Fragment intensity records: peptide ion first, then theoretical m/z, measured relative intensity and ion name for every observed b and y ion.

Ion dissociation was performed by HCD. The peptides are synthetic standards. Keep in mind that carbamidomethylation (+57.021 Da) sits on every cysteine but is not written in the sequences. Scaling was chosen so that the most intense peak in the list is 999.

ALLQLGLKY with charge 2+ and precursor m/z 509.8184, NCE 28
-----
	mz 182.081 intens 190 y1+
	mz 185.128 intens 559 b2+
	mz 298.213 intens 150 b3+
	mz 310.176 intens 240 y2+
	mz 361.216 intens 30 y6++
	mz 417.758 intens 240 y7++
	mz 423.260 intens 50 y3+
	mz 426.271 intens 120 b4+
	mz 474.300 intens 40 y8++
	mz 480.282 intens 310 y4+
	mz 539.355 intens 70 b5+
	mz 593.366 intens 460 y5+
	mz 596.377 intens 100 b6+
	mz 709.461 intens 110 b7+
	mz 721.424 intens 430 y6+
	mz 834.508 intens 999 y7+
	mz 837.556 intens 20 b8+
	mz 947.592 intens 60 y8+
-----

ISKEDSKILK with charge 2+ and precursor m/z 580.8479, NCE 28
-----
	mz 147.113 intens 170 y1+
	mz 201.123 intens 120 b2+
	mz 260.197 intens 150 y2+
	mz 329.218 intens 40 b3+
	mz 373.281 intens 40 y3+
	mz 451.253 intens 30 b8++
	mz 458.261 intens 70 b4+
	mz 480.790 intens 729 y8++
	mz 501.376 intens 40 y4+
	mz 507.795 intens 50 b9++
	mz 524.306 intens 999 y9++
	mz 573.288 intens 100 b5+
	mz 588.408 intens 120 y5+
	mz 703.435 intens 150 y6+
	mz 788.415 intens 100 b7+
	mz 832.477 intens 420 y7+
	mz 901.499 intens 190 b8+
	mz 1014.583 intens 230 b9+
-----

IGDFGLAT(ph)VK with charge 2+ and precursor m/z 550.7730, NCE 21
-----
	mz 147.113 intens 120 y1+
	mz 171.113 intens 340 b2+
	mz 246.181 intens 80 y2+
	mz 286.140 intens 390 b3+
	mz 408.207 intens 30 y7++
	mz 427.195 intens 110 y3+
	mz 433.208 intens 200 b4+
	mz 465.720 intens 70 y8++
	mz 490.230 intens 120 b5+
	mz 494.231 intens 40 y9++
	mz 498.232 intens 280 y4+
	mz 603.314 intens 120 b6+
	mz 611.316 intens 130 y5+
	mz 668.338 intens 719 y6+
	mz 674.351 intens 80 b7+
	mz 815.406 intens 350 y7+
	mz 855.365 intens 20 b8+
	mz 930.433 intens 549 y8+
	mz 954.433 intens 30 b9+
	mz 987.455 intens 999 y9+
-----

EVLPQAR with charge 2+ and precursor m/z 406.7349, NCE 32
-----
	mz 175.119 intens 70 y1+
	mz 229.118 intens 140 b2+
	mz 236.137 intens 280 y4++
	mz 246.156 intens 50 y2+
	mz 292.679 intens 20 y5++
	mz 374.215 intens 120 y3+
	mz 471.267 intens 999 y4+
	mz 584.352 intens 270 y5+
	mz 683.420 intens 10 y6+
-----

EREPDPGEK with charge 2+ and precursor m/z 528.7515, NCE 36
-----
	mz 147.113 intens 80 y1+
	mz 276.155 intens 50 y2+
	mz 286.151 intens 60 b2+
	mz 333.177 intens 90 y3+
	mz 391.177 intens 20 b7++
	mz 415.194 intens 60 b3+
	mz 430.230 intens 869 y4+
	mz 512.246 intens 20 b4+
	mz 627.273 intens 999 b5+
	mz 781.348 intens 60 b7+
	mz 910.390 intens 50 b8+
-----

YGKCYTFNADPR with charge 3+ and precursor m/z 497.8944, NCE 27
-----
	mz 175.119 intens 40 y1+
	mz 221.092 intens 20 b2+
	mz 272.172 intens 999 y2+
	mz 387.199 intens 10 y3+
	mz 458.236 intens 50 y4+
	mz 509.218 intens 50 b4+
	mz 517.724 intens 20 b8++
	mz 553.242 intens 20 b9++
	mz 572.279 intens 160 y5+
	mz 610.756 intens 60 b10++
	mz 664.806 intens 20 y11++
	mz 672.281 intens 40 b5+
	mz 719.347 intens 80 y6+
	mz 773.329 intens 70 b6+
	mz 820.395 intens 10 y7+
	mz 920.397 intens 40 b7+
-----

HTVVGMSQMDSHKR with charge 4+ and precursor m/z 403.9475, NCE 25
-----
	mz 175.119 intens 140 y1+
	mz 239.114 intens 210 b2+
	mz 247.640 intens 20 b5++
	mz 264.156 intens 100 y4++
	mz 301.148 intens 10 y7+++
	mz 303.214 intens 50 y2+
	mz 321.670 intens 20 y5++
	mz 330.159 intens 40 y8+++
	mz 338.182 intens 330 b3+
	mz 356.676 intens 20 b7++
	mz 373.839 intens 20 y9+++
	mz 387.190 intens 290 y6++
	mz 437.251 intens 80 b4+
	mz 451.219 intens 120 y7++
	mz 486.225 intens 70 b9++
	mz 494.272 intens 549 b5+
	mz 494.735 intens 999 y8++
	mz 527.305 intens 70 y4+
	mz 560.255 intens 120 y9++
	mz 588.766 intens 320 y10++
	mz 625.313 intens 90 b6+
	mz 642.332 intens 120 y5+
	mz 773.372 intens 190 y6+
	mz 988.463 intens 10 y8+
-----

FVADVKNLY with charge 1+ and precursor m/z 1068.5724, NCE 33
-----
	mz 247.144 intens 679 b2+
	mz 295.165 intens 20 y2+
	mz 318.181 intens 140 b3+
	mz 409.208 intens 30 y3+
	mz 433.208 intens 999 b4+
	mz 532.277 intens 200 b5+
	mz 537.303 intens 310 y4+
	mz 636.372 intens 50 y5+
	mz 660.372 intens 50 b6+
	mz 751.398 intens 10 y6+
	mz 774.414 intens 310 b7+
	mz 822.436 intens 20 y7+
	mz 887.499 intens 140 b8+
-----

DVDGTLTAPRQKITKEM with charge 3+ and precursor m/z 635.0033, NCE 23
-----
	mz 215.103 intens 216 b2+
	mz 330.130 intens 50 b3+
	mz 488.199 intens 33 b5+
	mz 565.821 intens 50 y9++
	mz 601.340 intens 50 y10++
	mz 651.864 intens 133 y11++
	mz 708.406 intens 117 y12++
	mz 758.929 intens 67 y13++
	mz 787.440 intens 233 y14++
	mz 844.954 intens 999 y15++
-----

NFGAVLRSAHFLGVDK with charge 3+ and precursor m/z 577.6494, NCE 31
-----
	mz 147.113 intens 70 y1+
	mz 262.119 intens 100 b2+
	mz 262.140 intens 50 y2+
	mz 319.140 intens 40 b3+
	mz 361.208 intens 20 y3+
	mz 390.177 intens 20 b4+
	mz 408.224 intens 30 y7++
	mz 418.230 intens 90 y4+
	mz 489.246 intens 20 b5+
	mz 527.283 intens 40 b10++
	mz 531.314 intens 60 y5+
	mz 565.309 intens 20 y10++
	mz 621.851 intens 90 y11++
	mz 657.359 intens 20 b12++
	mz 671.385 intens 120 y12++
	mz 678.382 intens 80 y6+
	mz 685.870 intens 20 b13++
	mz 706.904 intens 130 y13++
	mz 735.415 intens 999 y14++
	mz 792.918 intens 20 b15++
	mz 808.949 intens 80 y15++
	mz 815.441 intens 30 y7+
	mz 916.500 intens 20 b9+
-----